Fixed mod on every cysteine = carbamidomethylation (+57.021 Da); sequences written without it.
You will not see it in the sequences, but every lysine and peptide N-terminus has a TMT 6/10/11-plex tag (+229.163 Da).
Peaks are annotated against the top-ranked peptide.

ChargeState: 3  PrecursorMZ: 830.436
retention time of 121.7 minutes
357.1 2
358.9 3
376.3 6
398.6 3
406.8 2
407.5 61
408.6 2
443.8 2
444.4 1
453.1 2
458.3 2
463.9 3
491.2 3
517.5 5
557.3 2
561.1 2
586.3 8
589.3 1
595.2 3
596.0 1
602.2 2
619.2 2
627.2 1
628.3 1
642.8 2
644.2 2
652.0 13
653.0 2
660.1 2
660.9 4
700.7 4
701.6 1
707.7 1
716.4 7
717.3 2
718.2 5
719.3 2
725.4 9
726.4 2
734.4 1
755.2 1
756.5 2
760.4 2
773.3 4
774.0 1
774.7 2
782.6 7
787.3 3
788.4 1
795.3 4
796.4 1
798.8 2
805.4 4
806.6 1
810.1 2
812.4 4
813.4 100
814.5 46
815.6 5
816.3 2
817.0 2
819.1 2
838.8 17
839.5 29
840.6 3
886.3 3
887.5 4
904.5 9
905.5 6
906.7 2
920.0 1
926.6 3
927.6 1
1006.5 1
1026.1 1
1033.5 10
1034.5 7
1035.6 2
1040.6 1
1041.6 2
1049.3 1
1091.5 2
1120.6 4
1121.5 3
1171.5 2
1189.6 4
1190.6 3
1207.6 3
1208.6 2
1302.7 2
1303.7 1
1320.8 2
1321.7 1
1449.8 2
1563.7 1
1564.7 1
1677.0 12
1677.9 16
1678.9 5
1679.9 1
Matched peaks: 358.9 (y4(2+)); 376.3 (y1); 407.5 (y5(2+)); 458.3 (b2); 463.9 (y6(2+)); 491.2 (y2); 595.2 (b9-H2O(2+)); 652.0 (b10-H2O(2+)); 660.9 (b10(2+)); 716.4 (y4); 717.3 (y4 isotope); 718.2 (b4); 719.3 (b4 isotope); 725.4 (b11(2+)); 782.6 (b12(2+)); 787.3 (b5-H2O); 788.4 (b5-H2O isotope); 805.4 (b5); 806.6 (b5 isotope); 813.4 (y5); 814.5 (y5 isotope); 838.8 (b13(2+)); 904.5 (b6); 905.5 (b6 isotope); 926.6 (y6); 927.6 (y6 isotope); 1033.5 (b7); 1034.5 (b7 isotope); 1120.6 (b8); 1121.5 (b8 isotope); 1189.6 (b9-H2O); 1190.6 (b9-H2O isotope); 1207.6 (b9); 1208.6 (b9 isotope); 1320.8 (b10); 1321.7 (b10 isotope); 1563.7 (b12); 1564.7 (b12 isotope); 1677.0 (b13)
Candidates, best first:
#1 VEMESVESSLENLPPQDK [99%]
Formula: C101[13C]8H179N23[15N]2O38S; Backbone bonds with an ion: 14 of 17; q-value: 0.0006; Protein: Beta-alanine synthase (PAPYR_7641, A0ABQ8UCJ0); Species: Paratrimastix pyriformis; Precursor neutral mass: 2488.286 Da

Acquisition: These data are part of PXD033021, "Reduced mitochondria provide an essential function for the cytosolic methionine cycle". Sample from Paratrimastix pyriformis. Sample details: material: cells; tmt channels: differential centrifugation subcellular fractions (LOPIT). The digest was prepared with trypsin. Instrument and fragmentation method: Orbitrap Fusion, CID. Low-resolution MS/MS; allow 0.5 m/z on fragment masses.